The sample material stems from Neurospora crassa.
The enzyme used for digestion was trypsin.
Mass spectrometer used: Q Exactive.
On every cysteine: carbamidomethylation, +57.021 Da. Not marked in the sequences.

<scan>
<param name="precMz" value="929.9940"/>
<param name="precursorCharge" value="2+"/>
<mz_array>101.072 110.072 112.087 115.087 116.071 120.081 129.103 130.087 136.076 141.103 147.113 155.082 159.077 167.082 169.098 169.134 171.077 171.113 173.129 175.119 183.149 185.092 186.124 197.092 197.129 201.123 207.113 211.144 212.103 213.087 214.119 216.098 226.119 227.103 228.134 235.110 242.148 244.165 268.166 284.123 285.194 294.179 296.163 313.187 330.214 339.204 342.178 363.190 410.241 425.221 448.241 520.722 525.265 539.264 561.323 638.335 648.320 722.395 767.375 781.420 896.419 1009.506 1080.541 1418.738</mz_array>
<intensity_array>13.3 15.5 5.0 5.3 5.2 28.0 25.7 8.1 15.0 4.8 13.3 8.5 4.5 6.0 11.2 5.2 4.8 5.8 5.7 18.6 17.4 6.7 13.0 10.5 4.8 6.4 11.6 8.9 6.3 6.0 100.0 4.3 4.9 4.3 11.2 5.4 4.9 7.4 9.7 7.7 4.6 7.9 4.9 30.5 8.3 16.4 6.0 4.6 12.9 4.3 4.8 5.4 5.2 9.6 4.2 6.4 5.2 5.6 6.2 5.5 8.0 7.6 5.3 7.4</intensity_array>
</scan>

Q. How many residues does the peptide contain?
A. Number of residues: 16.

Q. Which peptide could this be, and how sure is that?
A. VNVQPIQAIEEVNMFK 0.99

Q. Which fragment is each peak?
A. 101.072 -> imm Q, 120.081 -> imm F, 129.103 -> y1-H2O, 130.087 -> y1-NH3, 147.113 -> y1, 183.149 -> internal PI-CO, 186.124 -> a2, 197.092 -> b2-NH3, 211.144 -> internal PI, 214.119 -> b2, 226.119 -> internal QP, 228.134 -> internal VQ, 242.148 -> internal IQ, 285.194 -> a3, 294.179 -> y2, 296.163 -> b3-NH3, 313.187 -> b3, 339.204 -> internal QPI, 342.178 -> internal NVQ, 410.241 -> internal PIQA, 425.221 -> y3, 539.264 -> y4, 638.335 -> y5, 767.375 -> y6, 896.419 -> y7, 1009.506 -> y8, 1080.541 -> y9, 1418.738 -> y12

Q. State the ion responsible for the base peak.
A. The ion b2 accounts for m/z 214.119: the first 2 residues (VN), charge 1+.

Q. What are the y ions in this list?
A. y1, y2, y3, y4, y5, y6, y7, y8, y9 and y12.